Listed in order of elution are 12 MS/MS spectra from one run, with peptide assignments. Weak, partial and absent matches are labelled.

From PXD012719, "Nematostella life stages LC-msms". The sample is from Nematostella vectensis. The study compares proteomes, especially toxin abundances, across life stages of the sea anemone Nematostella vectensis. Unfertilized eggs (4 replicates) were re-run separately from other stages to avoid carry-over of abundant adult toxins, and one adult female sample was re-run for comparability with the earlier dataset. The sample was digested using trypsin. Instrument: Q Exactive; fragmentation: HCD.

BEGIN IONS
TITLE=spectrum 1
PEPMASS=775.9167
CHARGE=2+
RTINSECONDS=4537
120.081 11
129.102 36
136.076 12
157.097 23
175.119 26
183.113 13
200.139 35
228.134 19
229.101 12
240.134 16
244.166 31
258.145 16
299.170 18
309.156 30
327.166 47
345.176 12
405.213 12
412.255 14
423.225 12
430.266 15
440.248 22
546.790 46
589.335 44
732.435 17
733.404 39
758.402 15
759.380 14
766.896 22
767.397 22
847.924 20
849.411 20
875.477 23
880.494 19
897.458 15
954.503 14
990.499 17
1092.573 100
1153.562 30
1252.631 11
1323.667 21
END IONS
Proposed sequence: GVTSLPDYKPTFPK at M+1 (prob. 99%)
Peak identities:
120.08  imm. F
129.10  a2
136.08  imm. Y
157.10  b2
240.13  b3-H2O
244.17  y2
258.15  b3
327.17  b4-H2O
345.18  b4
440.25  b5-H2O
546.79  y9²⁺
589.34  y5
880.49  y7
1092.57  y9

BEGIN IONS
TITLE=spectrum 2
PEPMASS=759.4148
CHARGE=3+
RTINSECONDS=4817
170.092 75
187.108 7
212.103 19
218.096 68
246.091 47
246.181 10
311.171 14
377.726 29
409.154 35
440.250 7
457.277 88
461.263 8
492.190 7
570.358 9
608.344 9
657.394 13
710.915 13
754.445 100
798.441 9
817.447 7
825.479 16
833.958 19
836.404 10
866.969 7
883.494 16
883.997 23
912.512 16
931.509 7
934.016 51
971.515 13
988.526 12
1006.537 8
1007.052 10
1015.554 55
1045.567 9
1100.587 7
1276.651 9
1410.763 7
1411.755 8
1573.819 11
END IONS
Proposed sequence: VSIDQVELSIIDKEHSHVVK at M+1 (prob. 80%)
Peak identities:
187.11  b2
246.18  y2
817.45  y14²⁺
971.52  b9
988.53  y17²⁺
1006.54  b18-H2O²⁺

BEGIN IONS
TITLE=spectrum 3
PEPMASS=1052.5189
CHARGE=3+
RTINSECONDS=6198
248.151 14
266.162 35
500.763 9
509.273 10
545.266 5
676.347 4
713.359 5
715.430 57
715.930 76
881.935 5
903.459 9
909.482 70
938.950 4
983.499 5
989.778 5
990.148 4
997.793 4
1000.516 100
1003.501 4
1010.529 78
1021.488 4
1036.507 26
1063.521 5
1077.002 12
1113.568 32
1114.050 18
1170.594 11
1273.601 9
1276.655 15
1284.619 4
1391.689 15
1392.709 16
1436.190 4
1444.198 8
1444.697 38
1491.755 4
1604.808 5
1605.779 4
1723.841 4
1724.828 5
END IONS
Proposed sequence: HKPMYQEMIDKFNVDYLPGGATQNSIR at M+3 (prob. 60%)
Peak identities:
248.15  b2-H2O
266.16  b2
500.76  y10²⁺
903.46  y9
938.95  b15²⁺
983.50  y10-NH3
1000.52  y10
1077.00  b17²⁺
1276.66  y12
1391.69  y13
1444.20  y25²⁺
1444.70  y25²⁺ iso1
1604.81  y15

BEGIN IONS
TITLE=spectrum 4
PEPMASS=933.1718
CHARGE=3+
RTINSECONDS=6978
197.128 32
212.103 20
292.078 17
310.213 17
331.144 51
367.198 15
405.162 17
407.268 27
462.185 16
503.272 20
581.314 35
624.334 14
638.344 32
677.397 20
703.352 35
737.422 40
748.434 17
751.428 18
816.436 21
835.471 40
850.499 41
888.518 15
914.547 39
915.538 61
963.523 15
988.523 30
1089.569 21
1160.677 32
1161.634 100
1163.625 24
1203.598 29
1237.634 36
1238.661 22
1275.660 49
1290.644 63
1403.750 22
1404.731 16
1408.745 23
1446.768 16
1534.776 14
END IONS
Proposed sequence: VPPATSAIITNDGIGINPTQSAGNVFLK at M+2 (prob. 90%)
Peak identities:
197.13  b2
212.10  internal-NP
367.20  internal-PPAT
407.27  y3
581.31  y11²⁺
624.33  b7
638.34  y12²⁺
677.40  y6
737.42  b8
748.43  y7
835.47  y8
850.50  b9
963.52  y9
1161.63  y11
1237.63  b13
1275.66  y12

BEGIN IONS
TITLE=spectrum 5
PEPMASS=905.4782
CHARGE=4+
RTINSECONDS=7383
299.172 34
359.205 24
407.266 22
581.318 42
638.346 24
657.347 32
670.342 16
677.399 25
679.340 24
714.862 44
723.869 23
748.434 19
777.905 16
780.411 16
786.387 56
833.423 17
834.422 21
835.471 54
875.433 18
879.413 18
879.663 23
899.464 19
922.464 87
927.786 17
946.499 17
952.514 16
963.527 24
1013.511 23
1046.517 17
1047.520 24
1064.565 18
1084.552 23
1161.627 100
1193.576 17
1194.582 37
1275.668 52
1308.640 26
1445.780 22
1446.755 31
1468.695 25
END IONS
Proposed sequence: FAAEEFKVPPATSAIITNDGIGINPTQSAGNVFLK at M+1 (prob. 85%)
Peak identities:
407.27  y3
581.32  y11²⁺
638.35  y12²⁺
677.40  y6
679.34  b13-H2O²⁺
714.86  b14-H2O²⁺
723.87  b14²⁺
748.43  y7
780.41  b15²⁺
835.47  y8
922.46  b8
946.50  y9-NH3
963.53  y9
1064.57  y10
1161.63  y11
1275.67  y12
1445.78  y14

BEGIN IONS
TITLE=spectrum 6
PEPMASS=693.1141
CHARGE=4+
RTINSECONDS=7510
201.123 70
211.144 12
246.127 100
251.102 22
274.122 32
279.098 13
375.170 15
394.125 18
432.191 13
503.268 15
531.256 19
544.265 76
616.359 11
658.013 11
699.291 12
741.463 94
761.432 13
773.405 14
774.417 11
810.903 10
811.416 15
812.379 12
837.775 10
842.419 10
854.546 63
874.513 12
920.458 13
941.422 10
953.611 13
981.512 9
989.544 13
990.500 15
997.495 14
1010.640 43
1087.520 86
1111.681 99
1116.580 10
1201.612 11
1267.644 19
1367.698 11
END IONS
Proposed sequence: SLVDYDLGGPLHSLVIPGEMHFLEK at M+3 (prob. 60%)
Peak identities:
201.12  b2
394.13  internal-DYD
544.27  y9²⁺
699.29  internal-PGEMHF
1087.52  y9
1267.64  b12

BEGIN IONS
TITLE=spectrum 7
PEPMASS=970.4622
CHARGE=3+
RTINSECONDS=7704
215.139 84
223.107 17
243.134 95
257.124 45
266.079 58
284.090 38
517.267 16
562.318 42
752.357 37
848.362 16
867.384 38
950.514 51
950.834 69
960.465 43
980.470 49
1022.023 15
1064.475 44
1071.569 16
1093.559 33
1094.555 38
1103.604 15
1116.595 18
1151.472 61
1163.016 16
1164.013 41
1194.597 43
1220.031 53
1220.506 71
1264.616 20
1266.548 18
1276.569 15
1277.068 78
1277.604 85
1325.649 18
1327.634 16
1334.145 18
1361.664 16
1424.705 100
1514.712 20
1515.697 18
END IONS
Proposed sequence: ELILNC[Carbamidomethyl]C[Carbamidomethyl]TEFIHLISSEANDVC[Carbamidomethyl]NR at M+2 (prob. 90%)
Peak identities:
215.14  a2
243.13  b2
848.36  y7
1151.47  y10
1163.02  y19²⁺
1220.03  y20²⁺
1276.57  y21²⁺
1277.07  y21²⁺ iso1
1514.71  y13

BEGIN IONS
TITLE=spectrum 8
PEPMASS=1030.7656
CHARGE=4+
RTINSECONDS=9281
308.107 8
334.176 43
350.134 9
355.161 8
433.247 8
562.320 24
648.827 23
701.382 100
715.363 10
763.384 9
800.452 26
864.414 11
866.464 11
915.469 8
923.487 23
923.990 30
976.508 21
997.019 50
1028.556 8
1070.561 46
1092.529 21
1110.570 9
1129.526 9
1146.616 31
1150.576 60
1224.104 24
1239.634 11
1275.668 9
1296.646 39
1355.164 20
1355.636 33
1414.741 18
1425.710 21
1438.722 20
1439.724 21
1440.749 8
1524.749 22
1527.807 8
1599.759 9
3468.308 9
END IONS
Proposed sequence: GYLVGDKITYADIDFFC[Carbamidomethyl]FFNGFINSGKLDVPEQLSK at M+2 (prob. 90%)
Peak identities:
308.11  internal-FC[Carbamidomethyl]
334.18  b3
350.13  internal-YAD
355.16  internal-PEQ
433.25  b4
648.83  b12²⁺
701.38  y6
800.45  y7
866.46  y16²⁺
915.47  y8
923.49  y17²⁺
923.99  y17²⁺ iso1
997.02  y18²⁺
1028.56  y9
1070.56  y19²⁺
1110.57  b10
1150.58  y20²⁺
1224.10  y21²⁺
1296.65  b12
1355.16  y23²⁺
1414.74  y13
1524.75  b14

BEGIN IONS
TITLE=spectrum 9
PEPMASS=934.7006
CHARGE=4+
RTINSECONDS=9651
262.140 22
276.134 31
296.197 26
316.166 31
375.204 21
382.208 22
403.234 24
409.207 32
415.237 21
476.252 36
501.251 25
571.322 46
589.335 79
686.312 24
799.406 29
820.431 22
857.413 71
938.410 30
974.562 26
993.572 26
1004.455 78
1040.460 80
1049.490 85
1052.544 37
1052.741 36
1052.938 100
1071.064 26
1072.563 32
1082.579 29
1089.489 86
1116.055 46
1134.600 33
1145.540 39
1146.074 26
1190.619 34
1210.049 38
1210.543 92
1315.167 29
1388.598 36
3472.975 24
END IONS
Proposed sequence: VFQTLPFAGQN[Deamidated]LELVAMLMDKTEDDELNYFDK (prob. 50%); alternatively VFQTLPFAGQNLELVAMLMDKTEDDELNYFDK at M+1 (prob. 20%); alternatively VFQTLPFAGQ[Deamidated]NLELVAMLMDKTEDDELNYFDK (prob. 15%)
Peak identities (best match):
262.14  y2
276.13  internal-FAG
316.17  internal-PFA
375.20  b3
409.21  y3
415.24  internal-LVAM
476.25  b4
571.32  b5-H2O
589.34  b5
686.31  y5
799.41  y6
938.41  y15²⁺
1072.56  b10-NH3
1145.54  y19²⁺
1210.05  y20²⁺
1210.54  y20²⁺ iso1
1388.60  y11

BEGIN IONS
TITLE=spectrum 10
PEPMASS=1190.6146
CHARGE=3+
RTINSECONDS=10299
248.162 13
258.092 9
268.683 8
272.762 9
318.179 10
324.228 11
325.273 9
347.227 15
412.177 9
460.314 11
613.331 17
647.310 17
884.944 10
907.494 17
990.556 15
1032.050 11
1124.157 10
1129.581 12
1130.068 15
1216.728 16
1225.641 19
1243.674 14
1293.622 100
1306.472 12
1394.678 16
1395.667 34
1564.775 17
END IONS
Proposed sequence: YPNLVTAALAASAPILYFQGLTPC[Carbamidomethyl]EGFNEIVTK at M+1 (prob. 65%); alternatively YPNLVTAALAASAPILYFQ[Deamidated]GLTPC[Carbamidomethyl]EGFNEIVTK (prob. 20%); alternatively YPN[Deamidated]LVTAALAASAPILYFQGLTPC[Carbamidomethyl]EGFNEIVTK (prob. 5%)
Peak identities (best match):
248.16  y2
258.09  internal-PC[Carbamidomethyl]
324.23  internal-PIL
347.23  y3
460.31  y4
647.31  y11²⁺
907.49  y8
1243.67  b13
1293.62  y11
1394.68  y12
1564.78  y14

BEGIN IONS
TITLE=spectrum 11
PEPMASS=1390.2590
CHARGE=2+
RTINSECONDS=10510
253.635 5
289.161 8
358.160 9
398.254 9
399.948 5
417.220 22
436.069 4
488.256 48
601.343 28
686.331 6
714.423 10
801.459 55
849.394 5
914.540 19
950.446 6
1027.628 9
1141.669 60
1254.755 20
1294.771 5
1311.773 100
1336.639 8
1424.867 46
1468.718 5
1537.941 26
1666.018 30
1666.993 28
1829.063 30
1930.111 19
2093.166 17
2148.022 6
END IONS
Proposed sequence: GILEDSAYTYQLLGLNLLSLLAQNR at M+1 (prob. 99%)
Peak identities:
289.16  y2
358.16  internal-LED
417.22  y3
488.26  y4
601.34  y5
686.33  b7
714.42  y6
801.46  y7
849.39  b8
914.54  y8
950.45  b9
1027.63  y9
1141.67  y10
1254.76  y11
1311.77  y12
1336.64  b12-H2O
1424.87  y13
1537.94  y14
1666.02  y15
1829.06  y16
1930.11  y17
2093.17  y18

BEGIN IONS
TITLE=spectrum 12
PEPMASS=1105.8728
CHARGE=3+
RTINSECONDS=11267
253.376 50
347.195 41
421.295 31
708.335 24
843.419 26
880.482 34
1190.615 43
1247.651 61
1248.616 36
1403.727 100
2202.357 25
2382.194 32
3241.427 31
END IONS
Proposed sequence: TFMEALQAGADISMIGQFGVGFYSAYLVAEK at M+1 (prob. 50%)
Peak identities:
347.20  y3
880.48  y8
1190.62  y10
1403.73  y13